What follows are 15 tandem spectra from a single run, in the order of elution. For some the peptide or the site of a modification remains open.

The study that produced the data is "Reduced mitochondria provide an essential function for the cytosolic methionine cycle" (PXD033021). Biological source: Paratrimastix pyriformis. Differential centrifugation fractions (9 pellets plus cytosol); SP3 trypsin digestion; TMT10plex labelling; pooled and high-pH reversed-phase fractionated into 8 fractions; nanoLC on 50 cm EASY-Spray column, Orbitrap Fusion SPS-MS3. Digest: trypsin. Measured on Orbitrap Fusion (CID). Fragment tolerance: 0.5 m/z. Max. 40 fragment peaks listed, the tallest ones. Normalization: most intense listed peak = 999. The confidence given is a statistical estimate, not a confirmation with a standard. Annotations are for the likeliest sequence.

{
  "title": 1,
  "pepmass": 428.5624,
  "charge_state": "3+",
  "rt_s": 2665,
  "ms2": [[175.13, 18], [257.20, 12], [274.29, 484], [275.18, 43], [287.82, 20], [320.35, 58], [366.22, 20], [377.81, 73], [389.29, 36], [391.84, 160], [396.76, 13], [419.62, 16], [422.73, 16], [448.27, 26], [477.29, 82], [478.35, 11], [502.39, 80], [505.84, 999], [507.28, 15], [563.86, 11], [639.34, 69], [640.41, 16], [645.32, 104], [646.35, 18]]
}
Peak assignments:
274.29	y_2 +VR
389.29	y_3 +D
502.39	y_4 +I
639.34	y_5 +H
320.35	y_5(2+)
477.29	b_2 +[+229.1629]-SC[+57.0215]
645.32	b_4 +PA
391.84	b_5(2+) +H
448.27	b_6(2+) +I
505.84	b_7(2+) +D
478.35	b_2 13C
640.41	y_5 13C
646.35	b_4 13C
Candidate sequences: {"[+229.1629]-SC[+57.0215]PAHIDVR": "99%"}
Chemical formula: C51[13C]4H91N16[15N]O16S
Bond coverage: 5 of 8
From protein: dihydropyrimidine dehydrogenase (NADP(+)) (PAPYR_7651, A0ABQ8UI72)

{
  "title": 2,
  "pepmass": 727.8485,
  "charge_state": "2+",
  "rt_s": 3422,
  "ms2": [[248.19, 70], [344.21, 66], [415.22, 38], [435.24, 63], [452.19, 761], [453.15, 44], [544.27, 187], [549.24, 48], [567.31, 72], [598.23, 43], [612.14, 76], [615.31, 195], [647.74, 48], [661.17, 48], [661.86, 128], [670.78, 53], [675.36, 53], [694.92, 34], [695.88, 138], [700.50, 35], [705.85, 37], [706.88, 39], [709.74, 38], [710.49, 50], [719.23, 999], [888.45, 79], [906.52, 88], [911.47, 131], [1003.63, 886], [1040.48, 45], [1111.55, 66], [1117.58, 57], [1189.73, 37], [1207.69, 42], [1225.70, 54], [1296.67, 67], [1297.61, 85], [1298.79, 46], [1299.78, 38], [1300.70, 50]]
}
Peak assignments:
452.19	y_3 +NYR
567.31	y_4 +N[+0.9840]
911.47	y_7 +ALC[+57.0215]
1040.48	y_8 +E
1111.55	y_9 +A
344.21	b_1 +[+229.1629]-N
415.22	b_2 +A
544.27	b_3 +E
615.31	b_4 +A
888.45	b_6 +LC[+57.0215]
1003.63	b_7 +N[+0.9840]
1117.58	b_8 +N
435.24	y_3-NH3
549.24	y_4-H2O
598.23	b_4-NH3
710.49	b_5-H2O
700.50	a_5
719.23	p-H2O(2+)
453.15	y_3 13C
Candidate sequences: {"[+229.1629]-NAEALC[+57.0215]N[+0.9840]NYR": "99%"}
Chemical formula: C57[13C]4H96N17[15N]O21S
Bond coverage: 7 of 9
From protein: Uncharacterized protein (PAPYR_4804, A0ABQ8UJ80)

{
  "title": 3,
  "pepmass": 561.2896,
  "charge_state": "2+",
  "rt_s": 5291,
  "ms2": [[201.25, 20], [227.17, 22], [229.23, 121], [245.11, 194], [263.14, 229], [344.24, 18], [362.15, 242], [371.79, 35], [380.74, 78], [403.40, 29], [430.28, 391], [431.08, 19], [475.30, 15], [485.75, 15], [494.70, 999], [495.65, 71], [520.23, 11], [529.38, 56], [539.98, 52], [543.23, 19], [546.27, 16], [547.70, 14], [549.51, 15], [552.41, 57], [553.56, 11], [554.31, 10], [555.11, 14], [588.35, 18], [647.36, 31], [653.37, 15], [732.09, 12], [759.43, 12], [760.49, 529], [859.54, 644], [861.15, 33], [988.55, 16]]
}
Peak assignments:
263.14	y_2 +ED
362.15	y_3 +V
647.36	b_4
760.49	b_5 +I
859.54	b_6 +V
988.55	b_7 +E
245.11	y_2-H2O
229.23	y_4-H2O(2+)
529.38	b_3-NH3
552.41	p-H2O(2+)
Candidate sequences: {"[+229.1629]-VGC[+57.0215]TIVED": "99%"}
Chemical formula: C44[13C]4H81N10[15N]O17S
Bond coverage: 4 of 7
From protein: NAD(P) transhydrogenase, mitochondrial (PAPYR_8461, B0F474)

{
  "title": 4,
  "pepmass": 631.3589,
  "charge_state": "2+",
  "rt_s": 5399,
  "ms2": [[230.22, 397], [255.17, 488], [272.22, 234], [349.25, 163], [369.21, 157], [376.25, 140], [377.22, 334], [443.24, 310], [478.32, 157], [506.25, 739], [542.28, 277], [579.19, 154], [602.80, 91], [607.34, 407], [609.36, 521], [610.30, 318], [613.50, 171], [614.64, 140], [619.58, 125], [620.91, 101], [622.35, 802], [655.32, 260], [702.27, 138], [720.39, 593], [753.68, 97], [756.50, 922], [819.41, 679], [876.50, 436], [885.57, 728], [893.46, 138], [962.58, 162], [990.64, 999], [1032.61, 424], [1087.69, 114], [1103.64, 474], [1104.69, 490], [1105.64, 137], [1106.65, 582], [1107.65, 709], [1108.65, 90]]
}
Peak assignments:
272.22	y_2 +PR
443.24	y_4 +GN
542.28	y_5 +V
655.32	y_6 +L
756.50	y_7 +T
885.57	y_8 +Q[+0.9840]
377.22	b_1 +[+229.1629]-F
506.25	b_2 +Q[+0.9840]
607.34	b_3 +T
720.39	b_4 +L
819.41	b_5 +V
876.50	b_6 +G
990.64	b_7 +N
1087.69	b_8 +P
255.17	y_2-NH3
369.21	y_3-NH3
349.25	a_1
478.32	a_2
579.19	a_3
962.58	a_7
622.35	p-H2O(2+)
Candidate sequences: {"[+229.1629]-FQ[+0.9840]TLVGNPR": "99%"}
Chemical formula: C54[13C]4H93N14[15N]O16
Bond coverage: 8 of 8
From protein: Ribonuclease TUDOR 1 (PAPYR_394, A0ABQ8UVL2)

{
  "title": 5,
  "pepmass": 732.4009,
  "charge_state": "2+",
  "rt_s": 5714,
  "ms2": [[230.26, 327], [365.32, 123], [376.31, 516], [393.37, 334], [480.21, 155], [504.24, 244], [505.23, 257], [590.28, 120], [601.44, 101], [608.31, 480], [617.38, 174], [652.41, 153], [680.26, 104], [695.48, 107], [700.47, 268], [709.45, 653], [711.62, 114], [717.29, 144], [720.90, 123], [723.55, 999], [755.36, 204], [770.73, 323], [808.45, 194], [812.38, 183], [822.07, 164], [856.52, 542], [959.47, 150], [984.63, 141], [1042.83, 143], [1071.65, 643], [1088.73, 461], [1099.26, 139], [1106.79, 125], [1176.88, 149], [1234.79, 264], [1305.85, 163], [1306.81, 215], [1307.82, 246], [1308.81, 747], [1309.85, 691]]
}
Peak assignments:
376.31	y_1 +K[+229.1629]
505.23	y_2 +E
652.41	y_3 +F
709.45	y_4 +G
856.52	y_5 +F
984.63	y_6 +Q
1071.65	y_7 +S
393.37	b_1 +[+229.1629]-Y
480.21	b_2 +S
608.31	b_3 +Q
755.36	b_4 +F
812.38	b_5 +G
959.47	b_6 +F
1088.73	b_7 +E
590.28	b_3-H2O
365.32	a_1
723.55	p-H2O(2+)
Candidate sequences: {"[+229.1629]-YSQFGFEK[+229.1629]": "99%"}
Chemical formula: C64[13C]8H104N12[15N]2O18
Bond coverage: 7 of 7
From protein: Acetyltransferase (PAPYR_2713, A0ABQ8URC8)

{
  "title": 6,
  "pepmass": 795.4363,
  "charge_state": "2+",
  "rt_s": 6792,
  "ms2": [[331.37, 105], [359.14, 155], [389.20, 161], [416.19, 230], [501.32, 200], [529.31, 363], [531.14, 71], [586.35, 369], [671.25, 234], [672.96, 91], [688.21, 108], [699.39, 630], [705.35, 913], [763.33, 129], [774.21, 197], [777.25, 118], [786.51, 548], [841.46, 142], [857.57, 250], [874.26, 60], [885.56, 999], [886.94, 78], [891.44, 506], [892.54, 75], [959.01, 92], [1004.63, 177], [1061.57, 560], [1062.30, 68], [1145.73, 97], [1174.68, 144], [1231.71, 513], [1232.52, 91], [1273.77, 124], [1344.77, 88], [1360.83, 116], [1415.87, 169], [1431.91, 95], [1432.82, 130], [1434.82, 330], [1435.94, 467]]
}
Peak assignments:
705.35	y_6
891.44	y_7 +W
1004.63	y_8 +L
1061.57	y_9 +G
531.14	y_9(2+)
1174.68	y_10 +L
1231.71	y_11 +G
359.14	b_1 +[+229.1629]-E
416.19	b_2 +G
529.31	b_3 +L
586.35	b_4 +G
699.39	b_5 +L
885.56	b_6 +W
1145.73	b_8 +PY
1273.77	b_9 +Q
1344.77	b_10 +A
1415.87	b_11 +A
331.37	a_1
501.32	a_3
786.51	p-H2O(2+)
892.54	y_7 13C
1232.52	y_11 13C
Candidate sequences: {"[+229.1629]-EGLGLWPYQAAR": "99%"}
Chemical formula: C71[13C]4H113N18[15N]O19
Bond coverage: 10 of 11
From protein: Ribosome production factor 1 (PAPYR_6219, A0ABQ8UI52)

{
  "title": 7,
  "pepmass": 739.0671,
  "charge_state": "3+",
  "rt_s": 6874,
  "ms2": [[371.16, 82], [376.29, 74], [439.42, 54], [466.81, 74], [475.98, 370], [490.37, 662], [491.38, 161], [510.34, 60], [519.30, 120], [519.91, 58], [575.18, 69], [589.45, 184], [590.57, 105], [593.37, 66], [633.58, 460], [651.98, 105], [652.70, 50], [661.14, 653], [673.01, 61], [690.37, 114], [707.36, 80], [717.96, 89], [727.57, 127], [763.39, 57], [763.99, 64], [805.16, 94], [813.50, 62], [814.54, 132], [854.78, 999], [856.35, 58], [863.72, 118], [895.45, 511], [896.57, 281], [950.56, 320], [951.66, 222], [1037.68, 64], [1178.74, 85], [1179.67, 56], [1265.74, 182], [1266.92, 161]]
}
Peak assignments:
376.29	y_1 +K[+229.1629]
490.37	y_2 +N
589.45	y_3 +V
690.37	y_4 +T
950.56	y_6 +PY
475.98	y_6(2+)
1037.68	y_7 +S
519.30	y_7(2+)
661.14	y_9(2+) +PW
593.37	b_3 +[+229.1629]-SIY
895.45	b_7
1178.74	b_9 +PW
1265.74	b_10 +S
633.58	b_10(2+)
763.39	b_12(2+) +PY
863.72	b_14(2+) +TV
651.98	y_9-H2O(2+)
673.01	b_11-H2O(2+)
805.16	b_13-H2O(2+)
854.78	b_14-H2O(2+)
491.38	y_2 13C
896.57	b_7 13C
951.66	y_6 13C
1179.67	b_9 13C
1266.92	b_10 13C
Candidate sequences: {"[+229.1629]-SIYSGSAPWSPYTVNK[+229.1629]": "99%"}
Chemical formula: C97[13C]8H157N21[15N]2O29
Bond coverage: 8 of 15

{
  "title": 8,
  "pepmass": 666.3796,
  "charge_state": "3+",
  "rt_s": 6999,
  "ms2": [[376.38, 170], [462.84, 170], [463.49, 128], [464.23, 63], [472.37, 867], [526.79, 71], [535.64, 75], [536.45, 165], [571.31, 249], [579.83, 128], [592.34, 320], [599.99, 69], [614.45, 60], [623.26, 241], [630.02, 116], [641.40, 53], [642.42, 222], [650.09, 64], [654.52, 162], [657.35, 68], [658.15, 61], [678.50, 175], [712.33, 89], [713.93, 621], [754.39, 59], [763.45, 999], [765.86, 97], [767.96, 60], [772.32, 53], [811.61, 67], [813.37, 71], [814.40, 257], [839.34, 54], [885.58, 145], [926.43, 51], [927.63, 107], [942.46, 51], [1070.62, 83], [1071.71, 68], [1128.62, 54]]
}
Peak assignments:
472.37	y_4
571.31	y_5 +V
642.42	y_6 +A
814.40	y_8 +N[+0.9840]G
927.63	y_9 +I
464.23	y_9(2+)
641.40	b_5
712.33	b_6 +A
813.37	b_7 +T
942.46	b_8 +E
1070.62	b_9 +Q
592.34	b_10(2+) +I
650.09	b_11(2+) +N[+0.9840]
678.50	b_12(2+) +G
713.93	b_13(2+) +A
763.45	b_14(2+) +V
623.26	b_5-H2O
526.79	b_9-H2O(2+)
754.39	b_14-H2O(2+)
1071.71	b_9 13C
Candidate sequences: {"[+229.1629]-GLAGLATEQIN[+0.9840]GAVPTVR": "95%"}
Chemical formula: C84[13C]4H150N23[15N]O28
Bond coverage: 10 of 17
From protein: Lupus La protein (PAPYR_6910, A0ABQ8UE43)

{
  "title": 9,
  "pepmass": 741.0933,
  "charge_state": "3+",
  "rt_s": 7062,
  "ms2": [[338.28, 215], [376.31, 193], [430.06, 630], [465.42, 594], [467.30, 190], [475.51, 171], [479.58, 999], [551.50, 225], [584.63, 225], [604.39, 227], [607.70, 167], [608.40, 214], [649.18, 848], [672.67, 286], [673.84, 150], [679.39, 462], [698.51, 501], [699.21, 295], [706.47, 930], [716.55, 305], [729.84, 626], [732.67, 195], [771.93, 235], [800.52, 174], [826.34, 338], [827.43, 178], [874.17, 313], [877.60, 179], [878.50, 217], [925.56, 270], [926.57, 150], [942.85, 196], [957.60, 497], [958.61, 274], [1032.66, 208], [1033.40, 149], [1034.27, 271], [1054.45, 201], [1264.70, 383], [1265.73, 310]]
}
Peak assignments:
338.28	y_2 +YR
467.30	y_3 +E
679.39	y_5 +PN[+0.9840]
826.34	y_6 +F
925.56	y_7 +V
1054.45	y_8 +E
1264.70	y_10 +PL
430.06	b_4(2+)
957.60	b_5 +V
479.58	b_5(2+)
649.18	b_8(2+) +PLE
698.51	b_9(2+) +V
771.93	b_10(2+) +F
878.50	b_12(2+) +PN[+0.9840]
942.85	b_13(2+) +E
584.63	b_7(2+) or y_9(2+)
827.43	y_6 13C
926.57	y_7 13C
958.61	b_5 13C
1265.73	y_10 13C
Candidate sequences: {"[+229.1629]-K[+229.1629]TIGVPLEVFPN[+0.9840]EYR": "98%"}
Chemical formula: C98[13C]8H167N21[15N]2O28
Bond coverage: 8 of 14
From protein: NAD(P) transhydrogenase, mitochondrial (PAPYR_8461, B0F474)

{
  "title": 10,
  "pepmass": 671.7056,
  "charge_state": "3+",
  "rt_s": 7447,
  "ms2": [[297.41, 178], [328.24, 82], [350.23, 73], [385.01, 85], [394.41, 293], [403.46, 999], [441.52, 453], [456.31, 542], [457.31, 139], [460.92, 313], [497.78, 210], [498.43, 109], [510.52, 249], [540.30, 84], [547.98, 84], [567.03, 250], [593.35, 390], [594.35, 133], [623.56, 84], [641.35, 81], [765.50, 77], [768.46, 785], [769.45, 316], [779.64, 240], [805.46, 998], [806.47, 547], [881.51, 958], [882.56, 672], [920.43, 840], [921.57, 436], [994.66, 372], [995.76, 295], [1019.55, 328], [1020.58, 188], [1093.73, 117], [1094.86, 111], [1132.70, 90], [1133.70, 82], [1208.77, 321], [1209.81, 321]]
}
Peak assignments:
456.31	y_4
593.35	y_5 +H
297.41	y_5(2+)
805.46	y_7 +PN[+0.9840]
403.46	y_7(2+)
920.43	y_8 +D
460.92	y_8(2+)
1019.55	y_9 +V
510.52	y_9(2+)
1132.70	y_10 +L
567.03	y_10(2+)
623.56	y_11(2+) +I
540.30	b_2 +[+229.1629]-FY
768.46	b_4 +EV
881.51	b_5 +I
994.66	b_6 +L
497.78	b_6(2+)
1093.73	b_7 +V
1208.77	b_8 +D
779.64	b_11(2+) +PN[+0.9840]H
641.35	a_3
457.31	y_4 13C
594.35	y_5 13C
769.45	b_4 13C
806.47	y_7 13C
882.56	b_5 13C
921.57	y_8 13C
995.76	b_6 13C
1020.58	y_9 13C
Candidate sequences: {"[+229.1629]-FYEVILVDPN[+0.9840]HPAIR": "95%"}
Chemical formula: C92[13C]4H146N21[15N]O25
Bond coverage: 8 of 14
From protein: Ribosomal protein L15 (PAPYR_7334, A0ABQ8UDB3)

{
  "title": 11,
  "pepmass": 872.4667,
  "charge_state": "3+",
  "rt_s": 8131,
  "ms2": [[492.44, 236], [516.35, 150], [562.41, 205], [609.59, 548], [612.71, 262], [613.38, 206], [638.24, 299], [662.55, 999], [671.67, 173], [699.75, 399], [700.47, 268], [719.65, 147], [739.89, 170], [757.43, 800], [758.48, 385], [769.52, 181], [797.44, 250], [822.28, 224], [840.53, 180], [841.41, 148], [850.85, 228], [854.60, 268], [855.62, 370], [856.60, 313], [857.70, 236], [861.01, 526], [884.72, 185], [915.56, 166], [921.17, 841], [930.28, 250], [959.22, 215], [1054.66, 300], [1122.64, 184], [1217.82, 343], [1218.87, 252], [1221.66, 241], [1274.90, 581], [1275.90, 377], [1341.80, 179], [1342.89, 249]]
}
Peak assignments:
757.43	y_7
1217.82	y_11
609.59	y_11(2+)
1274.90	y_12 +G
638.24	y_12(2+)
1341.80	b_15
671.67	b_15(2+)
699.75	b_16(2+) +G
930.28	b_20(2+)
562.41	b_13-H2O(2+)
662.55	b_15-H2O(2+)
921.17	b_20-H2O(2+)
758.48	y_7 13C
1218.87	y_11 13C
1275.90	y_12 13C
Candidate sequences: {"NPFPSAGAVAASATVGPYTVPSTILAR": "60%"}

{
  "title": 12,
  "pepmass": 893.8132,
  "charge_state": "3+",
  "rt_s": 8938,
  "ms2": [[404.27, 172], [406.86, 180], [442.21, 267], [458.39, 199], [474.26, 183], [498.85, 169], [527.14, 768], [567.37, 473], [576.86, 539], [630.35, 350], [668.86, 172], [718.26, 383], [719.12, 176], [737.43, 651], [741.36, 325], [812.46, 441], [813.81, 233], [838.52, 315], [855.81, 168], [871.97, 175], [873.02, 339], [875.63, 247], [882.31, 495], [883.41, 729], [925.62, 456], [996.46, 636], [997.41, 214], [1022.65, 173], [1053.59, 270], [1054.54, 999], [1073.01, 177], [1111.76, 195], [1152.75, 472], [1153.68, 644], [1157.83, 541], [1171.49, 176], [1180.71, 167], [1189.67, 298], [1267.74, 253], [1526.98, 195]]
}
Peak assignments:
458.39	b_2 +[+229.1629]-DL
741.36	b_4 +PW
812.46	b_5 +A
406.86	b_5(2+)
883.41	b_6 +A
442.21	b_6(2+)
996.46	b_7 +L
498.85	b_7(2+)
1053.59	b_8 +G
1152.75	b_9 +V
1267.74	b_10 +D
1526.98	b_12 +C[+57.0215]V
813.81	b_13(2+) +V
527.14	a_3 or y_9(2+)
997.41	b_7 13C
Candidate sequences: {"[+229.1629]-DLPWAALGVDC[+57.0215]VVESTGIYRAR picked at isotope +2": "80%"}

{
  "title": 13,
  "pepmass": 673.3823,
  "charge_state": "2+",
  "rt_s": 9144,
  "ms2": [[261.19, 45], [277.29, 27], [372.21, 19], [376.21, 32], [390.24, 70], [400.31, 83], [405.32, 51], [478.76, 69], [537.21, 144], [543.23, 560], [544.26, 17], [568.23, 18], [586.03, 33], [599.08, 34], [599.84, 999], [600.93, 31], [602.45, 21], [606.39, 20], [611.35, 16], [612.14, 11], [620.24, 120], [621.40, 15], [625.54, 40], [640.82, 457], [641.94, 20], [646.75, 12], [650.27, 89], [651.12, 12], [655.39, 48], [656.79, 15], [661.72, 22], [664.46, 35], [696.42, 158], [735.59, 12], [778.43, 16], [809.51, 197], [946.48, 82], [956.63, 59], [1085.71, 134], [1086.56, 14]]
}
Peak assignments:
261.19	y_2 +IE
390.24	y_3 +E
537.21	y_4 +F
650.27	y_5 +I
946.48	y_9
400.31	b_2 +[+229.1629]-GL
625.54	b_5 +PAG
696.42	b_6 +A
809.51	b_7 +I
956.63	b_8 +F
1085.71	b_9 +E
664.46	p-H2O(2+)
651.12	y_5 13C
1086.56	b_9 13C
Candidate sequences: {"[+229.1629]-GLPAGAIFEIE": "99%"}
Chemical formula: C60[13C]4H101N12[15N]O18
Bond coverage: 6 of 10
From protein: RidA family protein (PAPYR_7862, A0ABQ8UC34)

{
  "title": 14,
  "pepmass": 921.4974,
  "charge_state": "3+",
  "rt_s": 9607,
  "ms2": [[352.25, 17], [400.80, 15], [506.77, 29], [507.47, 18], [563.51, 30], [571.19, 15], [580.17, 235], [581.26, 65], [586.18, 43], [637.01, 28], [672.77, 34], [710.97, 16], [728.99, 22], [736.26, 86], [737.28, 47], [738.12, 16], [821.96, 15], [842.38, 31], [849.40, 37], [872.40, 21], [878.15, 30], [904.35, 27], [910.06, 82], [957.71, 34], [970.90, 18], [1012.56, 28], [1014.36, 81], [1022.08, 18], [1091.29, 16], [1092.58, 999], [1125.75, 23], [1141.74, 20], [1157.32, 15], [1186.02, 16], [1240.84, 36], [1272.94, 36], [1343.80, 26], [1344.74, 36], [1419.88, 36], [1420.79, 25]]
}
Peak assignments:
352.25	y_3 +LGY
580.17	y_5 +PM
736.26	y_6 +R
849.40	y_7 +L
1419.88	y_13
1012.56	b_8
1125.75	b_9 +I
1272.94	b_10 +F
1343.80	b_11 +A
872.40	b_15(2+)
957.71	b_17(2+) +VA
1014.36	b_18(2+) +L
1092.58	b_19(2+) +R
581.26	y_5 13C
737.28	y_6 13C
1420.79	y_13 13C
Candidate sequences: {"[+229.1629]-AGQDQALVIFAPSSEVALRPMLGY": "90%"}
Chemical formula: C122[13C]4H201N30[15N]O36S
Bond coverage: 9 of 23
From protein: Narbonolide/10-deoxymethynolide synthase PikA1 (PAPYR_8948, A0ABQ8U9J5)

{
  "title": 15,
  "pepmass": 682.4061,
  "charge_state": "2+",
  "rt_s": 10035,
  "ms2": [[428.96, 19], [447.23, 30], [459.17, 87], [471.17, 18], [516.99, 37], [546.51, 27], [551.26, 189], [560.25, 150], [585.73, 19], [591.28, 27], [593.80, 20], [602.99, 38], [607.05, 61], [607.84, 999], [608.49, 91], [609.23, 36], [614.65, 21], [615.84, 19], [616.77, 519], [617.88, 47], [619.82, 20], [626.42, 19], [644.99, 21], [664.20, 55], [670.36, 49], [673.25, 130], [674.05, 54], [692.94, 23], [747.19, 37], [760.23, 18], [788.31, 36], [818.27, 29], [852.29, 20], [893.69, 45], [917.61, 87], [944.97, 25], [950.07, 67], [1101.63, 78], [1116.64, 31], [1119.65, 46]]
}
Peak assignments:
447.23	y_4
546.51	y_5 +V
893.69	y_8 +IYA
917.61	b_6
1119.65	b_8 +DS
1101.63	b_8-H2O
673.25	p-H2O(2+)
Candidate sequences: {"[+229.1629]-LQIYAVDSLL": "90%"}
Chemical formula: C61[13C]4H107N12[15N]O18
Bond coverage: 4 of 9
From protein: RING-type domain-containing protein (PAPYR_6404, A0ABQ8UFE7)